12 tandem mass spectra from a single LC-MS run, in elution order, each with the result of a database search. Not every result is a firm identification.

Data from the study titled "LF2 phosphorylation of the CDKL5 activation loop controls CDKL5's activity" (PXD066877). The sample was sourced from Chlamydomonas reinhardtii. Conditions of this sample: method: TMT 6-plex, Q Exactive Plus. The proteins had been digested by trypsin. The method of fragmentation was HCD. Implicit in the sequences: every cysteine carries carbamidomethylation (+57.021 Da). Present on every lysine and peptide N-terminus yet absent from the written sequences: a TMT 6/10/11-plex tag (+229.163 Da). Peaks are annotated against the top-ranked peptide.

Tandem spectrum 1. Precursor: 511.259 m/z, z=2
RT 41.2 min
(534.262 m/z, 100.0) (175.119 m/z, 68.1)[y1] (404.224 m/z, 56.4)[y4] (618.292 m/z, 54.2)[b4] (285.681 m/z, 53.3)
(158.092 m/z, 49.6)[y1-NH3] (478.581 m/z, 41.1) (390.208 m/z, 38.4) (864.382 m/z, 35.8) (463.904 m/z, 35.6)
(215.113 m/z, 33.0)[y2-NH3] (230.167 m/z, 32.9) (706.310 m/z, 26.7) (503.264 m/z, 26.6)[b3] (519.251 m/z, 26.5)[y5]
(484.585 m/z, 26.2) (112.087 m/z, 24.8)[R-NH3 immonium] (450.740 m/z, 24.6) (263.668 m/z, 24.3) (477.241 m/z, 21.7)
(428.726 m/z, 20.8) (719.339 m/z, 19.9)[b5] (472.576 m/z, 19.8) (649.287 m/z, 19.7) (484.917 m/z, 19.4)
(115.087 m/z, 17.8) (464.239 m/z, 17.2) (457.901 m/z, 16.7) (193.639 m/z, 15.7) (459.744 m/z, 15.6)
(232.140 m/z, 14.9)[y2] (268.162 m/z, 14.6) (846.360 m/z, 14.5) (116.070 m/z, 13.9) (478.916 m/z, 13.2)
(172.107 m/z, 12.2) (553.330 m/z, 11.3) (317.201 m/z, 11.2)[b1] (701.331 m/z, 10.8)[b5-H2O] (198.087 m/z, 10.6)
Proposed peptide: SADDTAGR
Certainty: firm
Elemental formula: C37[13C]4H69N12[15N]O17 | Protein match: Uncharacterized protein (CHLRE_17g740261v5, A0A2K3CRP4)

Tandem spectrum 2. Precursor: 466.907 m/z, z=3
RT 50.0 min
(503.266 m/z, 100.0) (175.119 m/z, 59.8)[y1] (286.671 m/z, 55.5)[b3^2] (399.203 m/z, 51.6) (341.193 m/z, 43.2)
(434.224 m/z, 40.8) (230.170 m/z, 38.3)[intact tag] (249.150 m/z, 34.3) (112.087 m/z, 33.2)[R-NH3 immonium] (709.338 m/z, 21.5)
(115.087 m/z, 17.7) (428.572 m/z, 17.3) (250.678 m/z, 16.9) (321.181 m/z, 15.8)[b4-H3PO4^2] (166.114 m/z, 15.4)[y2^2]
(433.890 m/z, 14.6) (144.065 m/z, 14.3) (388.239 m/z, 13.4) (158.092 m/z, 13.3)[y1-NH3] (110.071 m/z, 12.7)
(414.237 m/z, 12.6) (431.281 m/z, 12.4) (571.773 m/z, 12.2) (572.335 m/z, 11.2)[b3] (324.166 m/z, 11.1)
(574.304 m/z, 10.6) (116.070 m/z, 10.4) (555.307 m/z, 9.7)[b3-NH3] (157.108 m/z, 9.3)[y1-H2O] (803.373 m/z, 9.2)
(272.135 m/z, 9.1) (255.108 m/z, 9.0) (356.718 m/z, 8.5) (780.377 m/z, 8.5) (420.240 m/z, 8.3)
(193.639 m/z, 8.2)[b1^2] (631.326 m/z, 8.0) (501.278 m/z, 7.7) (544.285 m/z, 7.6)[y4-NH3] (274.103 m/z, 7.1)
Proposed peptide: RADS[Phospho]VTERR
Certainty: firm
Elemental formula: C50[13C]4H97N19[15N]O21P

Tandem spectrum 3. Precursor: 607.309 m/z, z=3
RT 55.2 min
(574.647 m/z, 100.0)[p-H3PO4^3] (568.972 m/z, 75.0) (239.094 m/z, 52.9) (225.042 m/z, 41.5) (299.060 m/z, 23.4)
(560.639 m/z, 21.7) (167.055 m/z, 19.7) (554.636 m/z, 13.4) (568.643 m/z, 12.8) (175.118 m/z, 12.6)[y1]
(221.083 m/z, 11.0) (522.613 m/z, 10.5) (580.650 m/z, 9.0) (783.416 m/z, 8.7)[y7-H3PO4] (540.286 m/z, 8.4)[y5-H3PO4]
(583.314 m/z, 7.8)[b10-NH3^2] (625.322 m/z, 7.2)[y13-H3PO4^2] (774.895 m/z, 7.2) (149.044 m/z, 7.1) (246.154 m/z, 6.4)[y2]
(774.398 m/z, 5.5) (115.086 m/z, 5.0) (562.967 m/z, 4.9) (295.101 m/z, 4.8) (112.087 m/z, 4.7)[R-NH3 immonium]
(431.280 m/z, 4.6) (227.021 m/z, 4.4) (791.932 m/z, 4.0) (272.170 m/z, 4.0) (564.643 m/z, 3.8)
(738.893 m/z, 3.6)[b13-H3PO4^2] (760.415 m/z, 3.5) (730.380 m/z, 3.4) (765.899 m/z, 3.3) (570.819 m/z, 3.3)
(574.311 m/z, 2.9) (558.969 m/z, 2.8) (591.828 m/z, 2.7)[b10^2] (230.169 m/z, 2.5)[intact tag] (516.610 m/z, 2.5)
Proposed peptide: SRPGSAGPSRPQS[Phospho]AR
Certainty: good
Elemental formula: C68[13C]4H124N26[15N]O26P | Protein match: Uncharacterized protein (CHLRE_08g367250v5, A0A2K3DGY1)

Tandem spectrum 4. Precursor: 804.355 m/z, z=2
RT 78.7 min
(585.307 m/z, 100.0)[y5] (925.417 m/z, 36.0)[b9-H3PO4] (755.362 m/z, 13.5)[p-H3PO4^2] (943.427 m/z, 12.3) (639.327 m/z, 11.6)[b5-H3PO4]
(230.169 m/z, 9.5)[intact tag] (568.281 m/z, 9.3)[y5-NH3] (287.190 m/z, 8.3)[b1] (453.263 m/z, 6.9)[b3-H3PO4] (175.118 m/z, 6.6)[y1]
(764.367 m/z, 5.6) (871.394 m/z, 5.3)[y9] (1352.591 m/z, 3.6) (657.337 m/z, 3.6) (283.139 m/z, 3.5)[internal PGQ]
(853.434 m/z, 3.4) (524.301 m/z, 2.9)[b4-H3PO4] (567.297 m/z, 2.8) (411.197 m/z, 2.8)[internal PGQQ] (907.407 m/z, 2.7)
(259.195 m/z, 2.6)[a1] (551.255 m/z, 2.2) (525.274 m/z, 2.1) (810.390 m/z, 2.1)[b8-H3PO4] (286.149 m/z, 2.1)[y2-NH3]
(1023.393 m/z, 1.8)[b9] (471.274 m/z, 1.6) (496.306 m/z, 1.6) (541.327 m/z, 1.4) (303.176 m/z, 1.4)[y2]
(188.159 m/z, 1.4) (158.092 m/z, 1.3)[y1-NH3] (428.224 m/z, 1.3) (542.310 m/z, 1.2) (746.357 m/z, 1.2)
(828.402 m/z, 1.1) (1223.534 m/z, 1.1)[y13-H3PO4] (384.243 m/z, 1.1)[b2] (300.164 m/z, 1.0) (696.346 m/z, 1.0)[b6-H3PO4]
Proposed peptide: GPS[Phospho]ADGGGDPGQQR
Certainty: firm
Elemental formula: C58[13C]4H100N20[15N]O27P | Protein match: Flagellar associated protein (CHLRE_11g467531v5, A0A2K3D764)

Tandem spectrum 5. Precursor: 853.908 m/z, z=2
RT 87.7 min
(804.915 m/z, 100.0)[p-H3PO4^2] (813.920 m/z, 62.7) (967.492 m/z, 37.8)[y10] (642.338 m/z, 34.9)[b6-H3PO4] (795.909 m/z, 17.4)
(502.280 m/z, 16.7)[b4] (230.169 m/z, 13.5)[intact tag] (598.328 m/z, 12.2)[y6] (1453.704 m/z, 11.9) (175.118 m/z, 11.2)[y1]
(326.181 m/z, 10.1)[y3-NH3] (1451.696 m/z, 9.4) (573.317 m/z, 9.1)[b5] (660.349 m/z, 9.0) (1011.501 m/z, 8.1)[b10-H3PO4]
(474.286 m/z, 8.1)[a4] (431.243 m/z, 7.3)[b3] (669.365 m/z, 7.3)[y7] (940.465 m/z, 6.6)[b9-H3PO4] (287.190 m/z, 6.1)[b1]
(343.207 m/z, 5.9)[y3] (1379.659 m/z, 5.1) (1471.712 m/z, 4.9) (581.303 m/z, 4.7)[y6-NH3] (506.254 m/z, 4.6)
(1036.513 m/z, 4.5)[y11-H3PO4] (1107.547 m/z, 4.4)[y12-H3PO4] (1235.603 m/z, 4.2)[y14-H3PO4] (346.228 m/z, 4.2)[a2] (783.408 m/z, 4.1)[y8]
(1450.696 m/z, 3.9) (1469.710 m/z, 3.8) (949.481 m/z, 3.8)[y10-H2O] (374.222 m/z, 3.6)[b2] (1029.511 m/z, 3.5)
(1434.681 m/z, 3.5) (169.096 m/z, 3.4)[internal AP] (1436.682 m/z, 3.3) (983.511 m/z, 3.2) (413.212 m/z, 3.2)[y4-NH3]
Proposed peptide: GSGAAS[Phospho]PSNAPASPAR
Certainty: good
Runners-up: GSGAASPS[Phospho]NAPASPAR - speculative
Elemental formula: C64[13C]4H113N21[15N]O27P | Protein match: Fibrocystin-L (CHLRE_07g340450v5, A0A2K3DKH4)

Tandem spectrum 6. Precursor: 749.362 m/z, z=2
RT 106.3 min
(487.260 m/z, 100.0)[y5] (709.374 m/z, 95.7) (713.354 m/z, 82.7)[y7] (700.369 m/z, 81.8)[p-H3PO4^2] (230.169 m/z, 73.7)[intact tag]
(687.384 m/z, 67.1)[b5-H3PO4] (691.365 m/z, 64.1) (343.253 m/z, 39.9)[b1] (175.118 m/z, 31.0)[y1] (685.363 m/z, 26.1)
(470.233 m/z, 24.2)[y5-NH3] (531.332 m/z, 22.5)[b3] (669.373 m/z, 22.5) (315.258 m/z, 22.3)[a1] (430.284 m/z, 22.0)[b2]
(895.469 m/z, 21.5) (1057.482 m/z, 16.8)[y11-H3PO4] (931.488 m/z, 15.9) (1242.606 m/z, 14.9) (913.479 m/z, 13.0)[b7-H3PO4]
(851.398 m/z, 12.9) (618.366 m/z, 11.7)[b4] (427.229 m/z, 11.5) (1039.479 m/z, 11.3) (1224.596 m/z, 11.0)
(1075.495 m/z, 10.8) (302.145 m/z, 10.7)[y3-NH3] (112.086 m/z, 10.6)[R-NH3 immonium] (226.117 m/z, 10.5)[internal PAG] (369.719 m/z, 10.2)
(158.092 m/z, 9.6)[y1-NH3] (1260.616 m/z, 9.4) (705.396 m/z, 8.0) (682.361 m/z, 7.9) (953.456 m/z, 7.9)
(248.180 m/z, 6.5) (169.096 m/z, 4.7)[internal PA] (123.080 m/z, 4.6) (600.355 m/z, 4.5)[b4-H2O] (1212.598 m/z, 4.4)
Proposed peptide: LSTSS[Phospho]PEPAGSR
Certainty: good
Elemental formula: C56[13C]4H102N16[15N]O25P | Protein match: Cyclic nucleotide-binding domain-containing protein (CHLRE_12g553900v5, A0A2K3D5Y0)

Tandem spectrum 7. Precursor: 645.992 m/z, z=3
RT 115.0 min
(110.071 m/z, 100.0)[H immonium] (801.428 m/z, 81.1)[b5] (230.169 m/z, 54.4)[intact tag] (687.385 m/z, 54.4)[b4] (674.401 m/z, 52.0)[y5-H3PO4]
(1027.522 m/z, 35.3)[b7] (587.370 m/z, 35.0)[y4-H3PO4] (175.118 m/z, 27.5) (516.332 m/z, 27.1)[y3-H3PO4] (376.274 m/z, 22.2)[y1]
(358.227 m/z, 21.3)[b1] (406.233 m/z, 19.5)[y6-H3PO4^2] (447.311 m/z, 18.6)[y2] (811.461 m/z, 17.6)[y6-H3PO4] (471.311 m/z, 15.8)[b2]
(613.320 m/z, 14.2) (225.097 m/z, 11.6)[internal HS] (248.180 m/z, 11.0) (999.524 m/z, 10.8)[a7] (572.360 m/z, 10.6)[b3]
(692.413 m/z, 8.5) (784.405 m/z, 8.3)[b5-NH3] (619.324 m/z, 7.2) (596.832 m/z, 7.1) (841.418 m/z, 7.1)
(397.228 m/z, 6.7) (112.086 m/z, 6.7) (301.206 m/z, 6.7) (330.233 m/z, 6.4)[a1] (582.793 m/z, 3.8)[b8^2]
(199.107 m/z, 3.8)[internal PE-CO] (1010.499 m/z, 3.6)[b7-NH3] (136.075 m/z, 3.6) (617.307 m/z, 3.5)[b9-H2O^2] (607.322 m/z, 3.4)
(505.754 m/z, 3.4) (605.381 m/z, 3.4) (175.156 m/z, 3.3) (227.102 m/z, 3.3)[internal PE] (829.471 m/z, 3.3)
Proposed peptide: QLTDNPEHSAS[Phospho]AK
Certainty: tentative
Runners-up: QLTDNPEHS[Phospho]ASAK - tentative
Protein match: non-specific serine/threonine protein kinase (CHLRE_06g302800v5, A8INH4)

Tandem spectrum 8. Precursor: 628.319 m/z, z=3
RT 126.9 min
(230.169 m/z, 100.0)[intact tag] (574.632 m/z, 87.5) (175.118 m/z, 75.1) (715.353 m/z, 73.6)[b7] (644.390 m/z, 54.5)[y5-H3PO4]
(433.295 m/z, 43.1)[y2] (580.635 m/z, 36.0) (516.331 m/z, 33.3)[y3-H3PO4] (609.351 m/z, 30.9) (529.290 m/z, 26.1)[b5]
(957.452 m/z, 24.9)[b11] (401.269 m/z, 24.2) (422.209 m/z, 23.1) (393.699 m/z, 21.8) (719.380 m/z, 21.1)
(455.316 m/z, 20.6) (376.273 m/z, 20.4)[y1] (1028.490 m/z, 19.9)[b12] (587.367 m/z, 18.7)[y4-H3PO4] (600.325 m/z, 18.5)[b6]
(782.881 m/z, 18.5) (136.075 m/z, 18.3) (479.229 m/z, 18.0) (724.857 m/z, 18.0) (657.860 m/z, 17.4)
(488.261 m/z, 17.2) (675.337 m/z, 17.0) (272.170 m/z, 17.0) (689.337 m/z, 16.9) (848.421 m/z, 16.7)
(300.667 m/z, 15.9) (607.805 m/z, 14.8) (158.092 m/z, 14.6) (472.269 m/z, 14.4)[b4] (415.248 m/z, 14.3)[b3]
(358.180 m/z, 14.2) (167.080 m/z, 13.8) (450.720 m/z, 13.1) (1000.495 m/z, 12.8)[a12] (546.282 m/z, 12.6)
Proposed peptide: GGAGGADAGGGALGAT[Phospho]GK
Certainty: firm
Elemental formula: C69[13C]8H130N21[15N]2O29P | Protein match: Uncharacterized protein (CHLRE_12g522150v5, A0A2K3D452)

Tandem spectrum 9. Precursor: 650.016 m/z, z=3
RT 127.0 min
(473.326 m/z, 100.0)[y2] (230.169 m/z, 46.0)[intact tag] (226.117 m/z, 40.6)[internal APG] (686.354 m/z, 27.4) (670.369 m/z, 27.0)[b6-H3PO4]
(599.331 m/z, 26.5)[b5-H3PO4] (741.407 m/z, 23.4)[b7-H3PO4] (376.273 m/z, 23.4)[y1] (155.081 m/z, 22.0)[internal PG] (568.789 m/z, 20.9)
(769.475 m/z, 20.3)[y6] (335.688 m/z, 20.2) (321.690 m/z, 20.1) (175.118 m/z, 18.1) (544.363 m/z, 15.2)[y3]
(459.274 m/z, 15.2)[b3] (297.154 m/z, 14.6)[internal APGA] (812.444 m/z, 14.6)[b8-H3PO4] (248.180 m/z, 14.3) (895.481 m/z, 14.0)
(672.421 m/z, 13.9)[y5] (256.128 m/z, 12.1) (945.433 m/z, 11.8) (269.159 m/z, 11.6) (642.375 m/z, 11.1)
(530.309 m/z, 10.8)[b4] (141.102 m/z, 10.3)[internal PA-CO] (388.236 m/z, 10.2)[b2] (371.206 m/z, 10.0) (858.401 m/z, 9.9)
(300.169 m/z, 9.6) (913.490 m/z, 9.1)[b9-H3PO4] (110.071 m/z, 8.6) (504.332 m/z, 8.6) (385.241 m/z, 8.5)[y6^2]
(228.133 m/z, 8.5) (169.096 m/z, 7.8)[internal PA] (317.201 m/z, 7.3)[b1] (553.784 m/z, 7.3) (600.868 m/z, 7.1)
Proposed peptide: SAAAS[Phospho]AAATPAPGAAPK
Certainty: firm
Elemental formula: C76[13C]8H141N20[15N]2O28P | Protein match: Uncharacterized protein (CHLRE_01g029350v5, A0A2K3E6N2)

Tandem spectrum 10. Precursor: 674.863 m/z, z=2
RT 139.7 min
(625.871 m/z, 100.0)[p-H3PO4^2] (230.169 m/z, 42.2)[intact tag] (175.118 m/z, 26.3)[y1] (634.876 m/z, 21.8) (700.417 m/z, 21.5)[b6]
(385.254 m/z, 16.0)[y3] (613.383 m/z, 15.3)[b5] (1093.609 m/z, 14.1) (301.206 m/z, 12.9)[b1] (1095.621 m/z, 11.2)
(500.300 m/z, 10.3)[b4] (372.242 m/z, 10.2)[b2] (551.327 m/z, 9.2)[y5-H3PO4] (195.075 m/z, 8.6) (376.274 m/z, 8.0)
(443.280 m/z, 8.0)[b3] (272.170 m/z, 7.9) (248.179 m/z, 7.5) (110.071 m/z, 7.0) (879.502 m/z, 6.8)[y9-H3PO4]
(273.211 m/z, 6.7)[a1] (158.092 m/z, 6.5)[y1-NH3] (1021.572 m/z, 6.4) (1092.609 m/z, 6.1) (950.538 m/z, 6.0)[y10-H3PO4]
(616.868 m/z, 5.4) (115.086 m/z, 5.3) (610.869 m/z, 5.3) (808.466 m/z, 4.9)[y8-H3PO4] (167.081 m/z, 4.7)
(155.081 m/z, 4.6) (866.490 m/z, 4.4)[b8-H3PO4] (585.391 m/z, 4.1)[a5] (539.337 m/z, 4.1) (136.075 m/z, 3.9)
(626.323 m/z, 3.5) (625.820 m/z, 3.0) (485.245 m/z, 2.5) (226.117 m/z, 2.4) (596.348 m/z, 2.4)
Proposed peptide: AAAGLSPS[Phospho]PIR
Certainty: firm
Elemental formula: C53[13C]4H99N15[15N]O19P | Protein match: Polycystin cation channel PKD1/PKD2 domain-containing protein (CHLRE_12g539650v5, A0A2K3D706)

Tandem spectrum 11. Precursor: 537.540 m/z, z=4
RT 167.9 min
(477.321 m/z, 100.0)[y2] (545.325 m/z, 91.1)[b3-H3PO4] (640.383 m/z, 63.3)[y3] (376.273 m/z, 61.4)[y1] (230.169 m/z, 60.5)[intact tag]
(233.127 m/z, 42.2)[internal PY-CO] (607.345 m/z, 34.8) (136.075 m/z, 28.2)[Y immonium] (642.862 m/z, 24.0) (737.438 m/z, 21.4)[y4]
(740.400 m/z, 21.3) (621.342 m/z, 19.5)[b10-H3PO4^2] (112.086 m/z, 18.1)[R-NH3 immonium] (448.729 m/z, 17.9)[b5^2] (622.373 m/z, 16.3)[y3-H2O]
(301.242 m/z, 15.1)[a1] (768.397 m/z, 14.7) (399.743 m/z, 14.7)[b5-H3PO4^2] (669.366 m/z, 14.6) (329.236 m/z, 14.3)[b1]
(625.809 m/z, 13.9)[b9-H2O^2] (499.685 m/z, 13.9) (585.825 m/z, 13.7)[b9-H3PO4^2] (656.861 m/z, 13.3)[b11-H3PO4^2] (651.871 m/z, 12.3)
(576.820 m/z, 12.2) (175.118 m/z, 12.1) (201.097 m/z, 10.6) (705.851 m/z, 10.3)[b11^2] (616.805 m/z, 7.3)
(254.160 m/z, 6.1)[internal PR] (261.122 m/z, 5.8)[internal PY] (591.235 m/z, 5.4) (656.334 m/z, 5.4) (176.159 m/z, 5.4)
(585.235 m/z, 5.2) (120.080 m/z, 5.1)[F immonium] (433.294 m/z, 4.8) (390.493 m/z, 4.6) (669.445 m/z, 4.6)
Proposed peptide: VFS[Phospho]PRPSTSAAPYTK
Certainty: firm
Elemental formula: C89[13C]8H154N21[15N]2O29P | Protein match: Uncharacterized protein (CHLRE_12g555378v5, A0A2K3D742)

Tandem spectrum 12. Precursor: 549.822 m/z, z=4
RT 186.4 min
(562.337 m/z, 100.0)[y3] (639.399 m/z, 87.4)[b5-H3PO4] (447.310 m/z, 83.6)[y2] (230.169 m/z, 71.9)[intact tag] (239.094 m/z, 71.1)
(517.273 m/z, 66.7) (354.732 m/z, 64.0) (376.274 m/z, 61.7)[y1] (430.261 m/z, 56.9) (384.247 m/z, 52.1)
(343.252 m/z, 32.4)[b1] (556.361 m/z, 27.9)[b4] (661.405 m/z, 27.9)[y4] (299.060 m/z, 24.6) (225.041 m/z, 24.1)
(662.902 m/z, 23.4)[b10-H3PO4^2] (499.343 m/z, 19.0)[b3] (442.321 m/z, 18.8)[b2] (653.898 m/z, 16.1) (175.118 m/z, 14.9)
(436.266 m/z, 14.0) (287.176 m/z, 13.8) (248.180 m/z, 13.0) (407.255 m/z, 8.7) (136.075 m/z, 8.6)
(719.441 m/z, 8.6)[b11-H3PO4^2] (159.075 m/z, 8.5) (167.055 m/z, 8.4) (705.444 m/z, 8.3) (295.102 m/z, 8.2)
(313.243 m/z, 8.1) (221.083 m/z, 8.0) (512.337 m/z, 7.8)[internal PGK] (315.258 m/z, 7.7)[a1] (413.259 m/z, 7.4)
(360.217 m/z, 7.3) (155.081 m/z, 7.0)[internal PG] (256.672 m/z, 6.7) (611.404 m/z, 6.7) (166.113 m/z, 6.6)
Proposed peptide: LVGGT[Phospho]PGKSSLVDAK
Certainty: fair
Runners-up: LVGGTPGKS[Phospho]SLVDAK - speculative; LVGGTPGKSS[Phospho]LVDAK - speculative
Protein match: Trichohyalin-plectin-homology domain-containing protein (CHLRE_02g073500v5, A0A2K3DZY8)